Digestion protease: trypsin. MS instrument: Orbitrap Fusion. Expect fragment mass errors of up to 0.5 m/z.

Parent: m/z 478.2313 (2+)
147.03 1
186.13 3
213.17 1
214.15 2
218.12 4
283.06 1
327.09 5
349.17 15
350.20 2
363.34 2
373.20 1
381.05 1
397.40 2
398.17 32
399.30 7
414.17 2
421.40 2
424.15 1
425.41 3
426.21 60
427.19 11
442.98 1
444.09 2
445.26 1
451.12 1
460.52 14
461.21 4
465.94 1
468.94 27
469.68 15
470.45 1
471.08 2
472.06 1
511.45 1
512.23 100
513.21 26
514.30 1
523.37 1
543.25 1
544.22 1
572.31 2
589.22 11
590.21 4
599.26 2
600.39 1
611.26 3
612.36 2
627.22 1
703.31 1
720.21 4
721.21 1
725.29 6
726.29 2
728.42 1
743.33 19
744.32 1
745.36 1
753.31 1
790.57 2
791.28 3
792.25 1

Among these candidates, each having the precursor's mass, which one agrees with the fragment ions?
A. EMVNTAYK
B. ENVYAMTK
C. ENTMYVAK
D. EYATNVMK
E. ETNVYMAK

E, which is ETNVYMAK.

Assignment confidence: 99%
Explained peaks: 512.23 (y(4)), 426.21 (b(4)-H2O), 468.94 (p-H2O^2), 513.21 (y(4) 13C), 349.17 (y(3)), 589.22 (b(5)-H2O), 725.29 (y(6)), 327.09 (b(3)-H2O), 218.12 (y(2)), 720.21 (b(6)-H2O), 791.28 (b(7)-H2O), 611.26 (y(5)), 350.20 (y(3) 13C), 726.29 (y(6) 13C), 363.34 (y(6)^2), 721.21 (b(6)-H2O 13C)